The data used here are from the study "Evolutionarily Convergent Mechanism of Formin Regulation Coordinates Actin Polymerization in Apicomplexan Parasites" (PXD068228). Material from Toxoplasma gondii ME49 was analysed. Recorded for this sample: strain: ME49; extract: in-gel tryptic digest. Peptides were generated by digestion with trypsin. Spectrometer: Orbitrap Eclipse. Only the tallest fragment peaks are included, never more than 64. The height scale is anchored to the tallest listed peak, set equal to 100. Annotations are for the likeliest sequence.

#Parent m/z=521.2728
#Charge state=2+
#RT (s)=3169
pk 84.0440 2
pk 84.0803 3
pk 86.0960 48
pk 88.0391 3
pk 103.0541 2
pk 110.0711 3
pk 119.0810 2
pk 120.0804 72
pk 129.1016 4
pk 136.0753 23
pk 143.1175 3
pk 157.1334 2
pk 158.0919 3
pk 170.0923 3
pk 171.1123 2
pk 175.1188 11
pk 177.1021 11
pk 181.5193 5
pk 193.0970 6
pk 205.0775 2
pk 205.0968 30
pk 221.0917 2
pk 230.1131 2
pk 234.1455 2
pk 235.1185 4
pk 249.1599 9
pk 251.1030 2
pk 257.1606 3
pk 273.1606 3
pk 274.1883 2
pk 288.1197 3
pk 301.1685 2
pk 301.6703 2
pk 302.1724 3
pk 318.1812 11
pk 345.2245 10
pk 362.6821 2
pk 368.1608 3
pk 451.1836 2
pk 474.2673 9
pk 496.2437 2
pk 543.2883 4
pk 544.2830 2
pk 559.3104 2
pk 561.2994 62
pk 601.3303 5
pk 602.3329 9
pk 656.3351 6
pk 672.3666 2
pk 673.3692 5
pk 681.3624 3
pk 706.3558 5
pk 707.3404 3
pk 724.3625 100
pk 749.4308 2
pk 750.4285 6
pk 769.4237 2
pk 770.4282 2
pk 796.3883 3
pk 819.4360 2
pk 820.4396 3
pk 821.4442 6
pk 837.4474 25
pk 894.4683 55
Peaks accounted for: 175.1188: y1 +R | 274.1883: y2 +V | 345.2245: y3 +A | 474.2673: y4 +E | 561.2994: y5 +S | 724.3625: y6 +Y | 362.6821: y6(2+) | 837.4474: y7 +L | 894.4683: y8 +G | 205.0968: b2 +FG | 318.1812: b3 +L | 158.0919: y1-NH3 | 257.1606: y2-NH3 | 543.2883: y5-H2O | 706.3558: y6-H2O | 707.3404: y6-NH3 | 819.4360: y7-H2O | 177.1021: a2 | 143.1175: int GL-CO | 171.1123: int GL | 251.1030: int YS | 288.1197: int SEA | 451.1836: int YSEA | 84.0440: immonium E-H2O | 86.0960: immonium L/I | 120.0804: immonium F | 136.0753: immonium Y
Peptide call: FGLYSEAVR
Match confidence: 99%
PTMs: none
Monoisotopic mass: 1040.5291 Da
Error: +1.9 ppm
Bond coverage: 8 of 8
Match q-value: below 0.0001
Taxon: Toxoplasma gondii
Neutral mass: 1040.531 Da
Order not shown by the fragments: none